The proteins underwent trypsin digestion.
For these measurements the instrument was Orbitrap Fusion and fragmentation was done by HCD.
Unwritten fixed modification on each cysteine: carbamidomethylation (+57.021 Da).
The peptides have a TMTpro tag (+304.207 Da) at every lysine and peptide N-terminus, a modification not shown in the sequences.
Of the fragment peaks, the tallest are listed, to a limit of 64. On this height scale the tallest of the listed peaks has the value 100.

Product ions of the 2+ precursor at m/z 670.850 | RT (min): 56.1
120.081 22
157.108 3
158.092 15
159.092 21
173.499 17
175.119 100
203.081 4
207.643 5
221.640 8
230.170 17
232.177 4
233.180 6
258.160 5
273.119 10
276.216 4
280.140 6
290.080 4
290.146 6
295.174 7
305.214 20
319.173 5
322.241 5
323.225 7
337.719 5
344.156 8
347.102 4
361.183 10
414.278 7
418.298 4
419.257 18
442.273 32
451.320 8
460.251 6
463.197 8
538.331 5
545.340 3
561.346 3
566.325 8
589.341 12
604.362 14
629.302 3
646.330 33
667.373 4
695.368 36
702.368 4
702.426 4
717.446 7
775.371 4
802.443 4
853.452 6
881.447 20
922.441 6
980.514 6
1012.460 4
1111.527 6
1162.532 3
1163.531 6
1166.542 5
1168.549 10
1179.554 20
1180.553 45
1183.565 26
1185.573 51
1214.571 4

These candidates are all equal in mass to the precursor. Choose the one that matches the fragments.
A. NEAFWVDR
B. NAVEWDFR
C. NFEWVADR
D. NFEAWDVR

C, namely NFEWVADR.

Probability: 99%
Peak assignments:
120.081,imm. F
157.108,y1-H2O
158.092,y1-NH3
159.092,imm. W
175.119,y1
273.119,y2-NH3
290.146,y2
305.214,tag ion
344.156,y3-NH3
361.183,y3
419.257,b1
460.251,y4
463.197,FEW internal
538.331,a2
566.325,b2
629.302,y5-NH3
646.330,y5
667.373,a3
695.368,b3
775.371,y6
853.452,a4
881.447,b4
922.441,y7
980.514,b5